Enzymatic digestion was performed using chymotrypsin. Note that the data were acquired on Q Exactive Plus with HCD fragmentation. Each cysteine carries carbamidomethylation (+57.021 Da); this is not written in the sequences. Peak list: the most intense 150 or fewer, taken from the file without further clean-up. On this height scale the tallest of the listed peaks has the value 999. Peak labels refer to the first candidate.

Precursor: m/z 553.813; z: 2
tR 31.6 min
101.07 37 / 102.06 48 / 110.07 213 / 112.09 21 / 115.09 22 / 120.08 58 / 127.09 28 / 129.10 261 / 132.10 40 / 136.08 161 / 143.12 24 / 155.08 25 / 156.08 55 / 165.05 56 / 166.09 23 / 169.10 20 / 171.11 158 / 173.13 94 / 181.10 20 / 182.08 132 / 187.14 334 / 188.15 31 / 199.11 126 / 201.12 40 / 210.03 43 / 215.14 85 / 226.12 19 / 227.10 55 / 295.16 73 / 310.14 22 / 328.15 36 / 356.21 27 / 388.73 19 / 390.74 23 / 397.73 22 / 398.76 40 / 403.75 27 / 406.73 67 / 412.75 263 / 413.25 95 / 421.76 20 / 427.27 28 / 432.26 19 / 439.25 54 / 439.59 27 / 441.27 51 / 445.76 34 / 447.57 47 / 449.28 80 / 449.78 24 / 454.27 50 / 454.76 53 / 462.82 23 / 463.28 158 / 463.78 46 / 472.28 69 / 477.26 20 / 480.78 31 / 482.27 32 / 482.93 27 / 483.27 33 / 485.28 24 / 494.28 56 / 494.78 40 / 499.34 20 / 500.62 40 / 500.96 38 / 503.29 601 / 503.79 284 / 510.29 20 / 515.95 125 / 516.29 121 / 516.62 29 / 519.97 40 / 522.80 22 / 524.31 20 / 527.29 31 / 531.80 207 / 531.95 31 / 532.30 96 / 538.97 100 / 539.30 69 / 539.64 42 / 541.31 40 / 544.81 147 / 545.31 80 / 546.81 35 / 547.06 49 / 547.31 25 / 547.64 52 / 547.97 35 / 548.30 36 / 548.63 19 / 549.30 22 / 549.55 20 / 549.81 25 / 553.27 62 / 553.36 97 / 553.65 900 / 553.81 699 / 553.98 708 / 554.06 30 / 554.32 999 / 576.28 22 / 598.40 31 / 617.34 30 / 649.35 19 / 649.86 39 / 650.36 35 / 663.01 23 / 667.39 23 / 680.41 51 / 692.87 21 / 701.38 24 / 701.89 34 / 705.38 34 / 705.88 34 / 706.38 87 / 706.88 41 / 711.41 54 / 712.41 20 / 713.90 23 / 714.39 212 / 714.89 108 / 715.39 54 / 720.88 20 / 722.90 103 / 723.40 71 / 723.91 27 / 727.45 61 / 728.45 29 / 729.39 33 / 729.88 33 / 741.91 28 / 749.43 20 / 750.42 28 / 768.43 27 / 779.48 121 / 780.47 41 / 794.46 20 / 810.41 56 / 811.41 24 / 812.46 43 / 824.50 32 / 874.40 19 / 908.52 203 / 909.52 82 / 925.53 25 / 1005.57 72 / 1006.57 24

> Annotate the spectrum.
mz,ion
182.08,y1 +Y
295.16,y2 +L
524.31,y4 +KT
680.41,y5 +R
779.48,y6 +V
908.52,y7 +E
454.76,y7^2+
1005.57,y8 +P
503.29,y8^2+
199.11,b2 +TP
328.15,b3 +E
711.41,b6 +VRK
356.21,b6^2+
812.46,b7 +T
406.73,b7^2+
463.28,b8^2+ +L
445.76,y7-H2O^2+
494.28,y8-H2O^2+
181.10,b2-H2O
310.14,b3-H2O
794.46,b7-H2O
397.73,b7-H2O^2+
454.27,b8-H2O^2+
171.11,a2
544.81,prec-H2O^2+
553.81,prec^2+
482.27,internal PEVR
102.06,imm E
112.09,imm R-NH3
136.08,imm Y
463.78,b8^2+ M+1
494.78,y8-H2O^2+ M+1
503.79,y8^2+ M+1
545.31,prec-H2O^2+ M+1
780.47,y6 M+1
909.52,y7 M+1

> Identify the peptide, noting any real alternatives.
- TPEVRKTLY [99%]

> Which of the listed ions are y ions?
y1, y2, y4, y5, y6, y7 and y8.

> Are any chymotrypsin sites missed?
1 skipped, after L8.

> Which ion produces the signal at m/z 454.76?
m/z 454.76 corresponds to y7^2+, i.e. the last 7 residues (EVRKTLY), charge 2+.

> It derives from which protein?
Microtubule-associated protein 1A (MAP1A, P78559), residues 468 to 476.